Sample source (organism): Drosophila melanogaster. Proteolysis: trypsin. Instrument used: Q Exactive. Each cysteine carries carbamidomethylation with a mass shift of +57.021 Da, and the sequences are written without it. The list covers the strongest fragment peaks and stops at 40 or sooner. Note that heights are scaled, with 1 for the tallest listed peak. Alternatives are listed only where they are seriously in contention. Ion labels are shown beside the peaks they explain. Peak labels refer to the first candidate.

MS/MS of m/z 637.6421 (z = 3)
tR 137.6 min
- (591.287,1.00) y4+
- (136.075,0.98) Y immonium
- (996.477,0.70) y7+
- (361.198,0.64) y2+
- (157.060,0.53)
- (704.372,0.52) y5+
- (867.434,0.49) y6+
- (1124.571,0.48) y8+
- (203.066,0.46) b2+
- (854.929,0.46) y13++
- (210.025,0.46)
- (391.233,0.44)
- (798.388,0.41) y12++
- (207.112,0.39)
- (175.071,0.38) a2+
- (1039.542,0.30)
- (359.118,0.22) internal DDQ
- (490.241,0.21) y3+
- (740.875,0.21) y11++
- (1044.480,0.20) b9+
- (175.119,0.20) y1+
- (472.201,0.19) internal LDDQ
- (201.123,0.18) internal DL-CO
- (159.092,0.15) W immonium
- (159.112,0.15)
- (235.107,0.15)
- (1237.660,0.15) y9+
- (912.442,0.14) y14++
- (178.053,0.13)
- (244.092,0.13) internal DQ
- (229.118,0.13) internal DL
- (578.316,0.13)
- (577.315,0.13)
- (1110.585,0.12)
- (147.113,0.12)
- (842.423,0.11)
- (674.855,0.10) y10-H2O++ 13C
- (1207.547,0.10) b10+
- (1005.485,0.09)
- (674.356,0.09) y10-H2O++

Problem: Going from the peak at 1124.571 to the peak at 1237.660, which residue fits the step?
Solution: The gap is 113.089, which matches leucine or isoleucine (L/I), residue mass 113.084.

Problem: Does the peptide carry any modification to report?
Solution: Nope.

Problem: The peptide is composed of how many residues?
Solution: A total of 15 residues.

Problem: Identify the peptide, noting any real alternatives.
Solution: SDLDDQLKEYITEWR (99%)

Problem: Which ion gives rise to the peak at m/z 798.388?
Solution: m/z 798.388 is labelled y12++, which refers to the last 12 residues (DDQLKEYITEWR), charge 2+.

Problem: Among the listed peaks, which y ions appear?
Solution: y1, y2, y3, y4, y5, y6, y7, y8, y9, y11, y12, y13 and y14.